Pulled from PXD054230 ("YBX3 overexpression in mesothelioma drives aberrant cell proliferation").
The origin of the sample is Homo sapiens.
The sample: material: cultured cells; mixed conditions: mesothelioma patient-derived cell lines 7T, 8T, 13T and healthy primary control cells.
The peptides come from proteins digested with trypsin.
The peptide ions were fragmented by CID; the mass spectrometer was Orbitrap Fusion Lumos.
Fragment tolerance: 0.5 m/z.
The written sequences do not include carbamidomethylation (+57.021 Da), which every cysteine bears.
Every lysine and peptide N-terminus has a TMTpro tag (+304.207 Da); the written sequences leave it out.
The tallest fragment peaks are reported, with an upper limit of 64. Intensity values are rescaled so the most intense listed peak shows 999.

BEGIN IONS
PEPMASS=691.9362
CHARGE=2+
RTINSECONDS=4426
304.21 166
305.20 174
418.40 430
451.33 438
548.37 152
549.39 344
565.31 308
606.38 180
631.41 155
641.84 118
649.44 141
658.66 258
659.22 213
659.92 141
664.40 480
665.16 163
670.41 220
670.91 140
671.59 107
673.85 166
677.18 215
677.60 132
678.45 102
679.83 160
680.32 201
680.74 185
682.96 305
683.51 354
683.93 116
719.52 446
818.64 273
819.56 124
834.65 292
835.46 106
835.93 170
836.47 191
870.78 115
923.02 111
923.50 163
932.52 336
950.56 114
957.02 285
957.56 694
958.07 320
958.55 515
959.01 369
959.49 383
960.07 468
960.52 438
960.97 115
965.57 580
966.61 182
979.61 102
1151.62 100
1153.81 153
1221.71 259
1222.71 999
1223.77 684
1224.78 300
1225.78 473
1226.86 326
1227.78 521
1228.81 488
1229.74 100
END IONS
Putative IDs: {"LMGIVNK": "99%"}
Modified residues: only the fixed ones
Chemical formula: C50[13C]14H113N11[15N]4O15S
Calculated mass: 1381.8612 Da
Matched intensity: 28%
Protein's organism: Homo sapiens
Order not fixed by the main ion series: none
Assigned peaks: 965.57 = y6; 664.40 = y3; 719.52 = b4; 451.33 = y1; 418.40 = b1; 549.39 = b2; 932.52 = b6; 565.31 = y2; 682.96 = parent-H2O^2; 834.65 = y5; 818.64 = b5; 966.61 = y6 iso1; 606.38 = b3; 548.37 = y2-NH3; 819.56 = b5 iso1; 835.46 = y5 iso1